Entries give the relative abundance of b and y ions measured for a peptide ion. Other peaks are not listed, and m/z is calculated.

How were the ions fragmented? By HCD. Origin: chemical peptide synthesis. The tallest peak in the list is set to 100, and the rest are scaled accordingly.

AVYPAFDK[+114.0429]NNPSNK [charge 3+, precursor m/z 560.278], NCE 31
673.326=100 "y_6"
754.860=39 "y_12^2+"
445.241=34 "y_4"
171.113=24 "b_2"
261.156=10 "y_2"
1177.560=8 "y_9"
559.283=7 "y_5"
589.283=7 "y_9^2+"
1030.491=7 "y_8"
1248.597=7 "y_10"
624.802=6 "y_10^2+"
915.464=6 "y_7"
334.176=5 "b_3"
147.113=4 "y_1"
348.188=4 "y_3"
1006.499=4 "b_8"
223.124=2 "y_4^2+"
458.236=2 "y_7^2+"

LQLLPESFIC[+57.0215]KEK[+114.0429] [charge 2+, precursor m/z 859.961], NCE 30
1251.604=100 "y_9"
355.234=90 "b_3"
242.150=72 "b_2"
626.306=20 "y_9^2+"
678.324=16 "y_4"
468.318=11 "b_4"
1025.508=11 "y_7"
1364.688=9 "y_10"
791.408=8 "y_5"
682.848=7 "y_10^2+"
1477.772=7 "y_11"
518.293=6 "y_3"
261.156=5 "y_1"
938.476=5 "y_6"
1154.551=4 "y_8"
739.390=2 "y_11^2+"
803.419=2 "y_12^2+"

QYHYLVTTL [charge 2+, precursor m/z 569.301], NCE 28
233.150=100 "y_2"
804.404=73 "b_6"
705.336=51 "b_5"
132.102=46 "y_1"
905.452=35 "b_7"
592.251=21 "b_4"
429.188=19 "b_3"
334.197=14 "y_3"
1006.499=10 "b_8"
402.706=7 "b_6^2+"
353.171=6 "b_5^2+"
453.229=3 "b_7^2+"
292.129=2 "b_2"

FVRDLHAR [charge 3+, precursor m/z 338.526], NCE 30
192.111=100 "y_3^2+"
246.156=100 "y_2"
433.751=88 "y_7^2+"
518.272=81 "b_4"
383.215=66 "y_3"
175.119=35 "y_1"
248.653=34 "y_4^2+"
384.217=28 "y_6^2+"
611.326=15 "y_5"
631.356=14 "b_5"
259.640=11 "b_4^2+"
496.299=11 "y_4"
403.245=10 "b_3"
384.711=8 "b_6^2+"

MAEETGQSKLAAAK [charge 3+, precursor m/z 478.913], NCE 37
147.113=100 "y_1"
688.435=91 "y_7"
218.150=83 "y_2"
203.085=69 "b_2"
473.308=67 "y_5"
487.785=66 "y_10^2+"
360.224=65 "y_4"
873.515=64 "y_9"
289.187=55 "y_3"
974.563=46 "y_10"
437.261=39 "y_9^2+"
601.403=36 "y_6"
552.306=22 "y_11^2+"
652.346=17 "y_13^2+"
1103.605=17 "y_11"
816.494=16 "y_8"
332.127=15 "b_3"
616.828=13 "y_12^2+"
408.751=7 "y_8^2+"
344.721=2 "y_7^2+"
301.205=1 "y_6^2+"

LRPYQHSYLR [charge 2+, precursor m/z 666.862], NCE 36
1063.532=100 "y_8"
175.119=39 "y_1"
532.270=34 "y_8^2+"
270.192=28 "b_2"
441.733=19 "b_7^2+"
675.357=17 "y_5"
1045.521=14 "b_8"
966.479=13 "y_7"
538.298=11 "y_4"
398.217=8 "b_6^2+"
523.264=8 "b_8^2+"
803.416=8 "y_6"
610.320=7 "y_9^2+"
1158.605=7 "b_9"
451.266=5 "y_3"
795.426=5 "b_6"

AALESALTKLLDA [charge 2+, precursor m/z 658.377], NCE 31
205.082=100 "y_2"
931.546=95 "y_9"
256.166=76 "b_3"
660.393=67 "y_6"
998.588=67 "b_10"
773.477=55 "y_7"
1060.589=49 "y_10"
385.208=40 "b_4"
559.345=36 "y_5"
543.277=30 "b_6"
143.081=29 "b_2"
844.514=29 "y_8"
1111.672=28 "b_11"
885.504=21 "b_9"
757.409=19 "b_8"
656.361=17 "b_7"
318.166=16 "y_3"
472.240=14 "b_5"
443.256=13 "b_9^2+"
1173.672=11 "y_11"
587.340=5 "y_11^2+"

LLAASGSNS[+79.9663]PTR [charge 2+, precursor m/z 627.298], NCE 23
1027.420=100 "y_10"
885.346=78 "y_8"
514.214=73 "y_10^2+"
227.175=69 "b_2"
298.213=57 "b_3"
956.383=52 "y_9"
798.314=32 "y_7"
570.756=23 "y_11^2+"
369.250=20 "b_4"
373.219=15 "y_3"
478.695=12 "y_9^2+"
456.282=9 "b_5"
443.177=7 "y_8^2+"
741.293=7 "y_6"
175.119=5 "y_1"
881.376=4 "b_9"

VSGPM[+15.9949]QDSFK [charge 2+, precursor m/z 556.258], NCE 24
463.208=100 "y_8^2+"
506.724=82 "y_9^2+"
434.697=31 "y_7^2+"
925.408=25 "y_8"
187.108=14 "b_2"
1012.440=12 "y_9"
868.387=7 "y_7"
381.213=6 "y_3"
624.299=6 "y_5"
147.113=5 "y_1"
496.240=4 "y_4"
771.334=3 "y_6"
294.181=2 "y_2"
731.303=2 "b_7"
386.171=1 "y_6^2+"